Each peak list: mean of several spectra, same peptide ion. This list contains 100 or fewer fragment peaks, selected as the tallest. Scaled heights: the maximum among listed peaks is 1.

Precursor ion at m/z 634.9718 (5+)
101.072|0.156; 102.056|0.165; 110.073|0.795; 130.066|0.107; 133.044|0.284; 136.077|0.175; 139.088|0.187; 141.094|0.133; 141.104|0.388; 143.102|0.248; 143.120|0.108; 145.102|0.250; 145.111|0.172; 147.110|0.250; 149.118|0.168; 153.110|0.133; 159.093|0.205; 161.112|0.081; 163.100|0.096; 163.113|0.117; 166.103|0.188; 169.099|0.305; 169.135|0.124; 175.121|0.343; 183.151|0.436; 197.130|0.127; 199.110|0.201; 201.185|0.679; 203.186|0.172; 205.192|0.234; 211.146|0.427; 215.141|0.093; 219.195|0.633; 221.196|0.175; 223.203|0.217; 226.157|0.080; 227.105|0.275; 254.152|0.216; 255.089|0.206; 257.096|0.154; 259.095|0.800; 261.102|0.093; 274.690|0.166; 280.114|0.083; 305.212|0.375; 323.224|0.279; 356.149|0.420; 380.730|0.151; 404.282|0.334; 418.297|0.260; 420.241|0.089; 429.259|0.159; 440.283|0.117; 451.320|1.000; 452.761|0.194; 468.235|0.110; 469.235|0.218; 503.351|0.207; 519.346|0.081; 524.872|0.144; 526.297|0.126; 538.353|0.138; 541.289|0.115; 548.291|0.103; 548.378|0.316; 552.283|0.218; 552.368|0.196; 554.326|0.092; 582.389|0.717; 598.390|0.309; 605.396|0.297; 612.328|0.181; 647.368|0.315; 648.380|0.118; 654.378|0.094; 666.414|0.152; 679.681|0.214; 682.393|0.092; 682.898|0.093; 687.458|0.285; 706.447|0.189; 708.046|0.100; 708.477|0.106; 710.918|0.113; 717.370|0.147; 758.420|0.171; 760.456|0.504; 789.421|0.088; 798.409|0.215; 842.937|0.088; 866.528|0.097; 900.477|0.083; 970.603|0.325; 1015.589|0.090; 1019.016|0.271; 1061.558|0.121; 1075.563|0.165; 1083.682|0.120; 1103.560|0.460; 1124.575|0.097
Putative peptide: [iTRAQ8plex]-VVLK[iTRAQ8plex]DPLLPEELLPAHWAGHTAR
Assignment confidence: confident
Theoretical neutral mass: 3169.8225 Da
Protein: Transcriptional repressor PaaX (paaX, P76086)
Location: 239-261
Protein's organism: Escherichia coli
Assigned peaks: y1 +R at 175.121, y5 at 541.289, y6 +A at 612.328, y7 +W at 798.409, y8^2 +H at 468.235, y10 +PA at 1103.560, y10^2 at 552.283, y15^2 at 842.937, y22^5 at 554.326, b1 +[iTRAQ8plex]-V at 404.282, b2 +V at 503.351, b4^2 +LK[iTRAQ8plex] at 524.872, b5^2 +D at 582.389, b7^2 +PL at 687.458, imm E at 102.056, imm H at 110.073, imm W at 159.093, cleaved tag at 305.212

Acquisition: Sampled organism(s): Escherichia coli. Frag. method: HCD.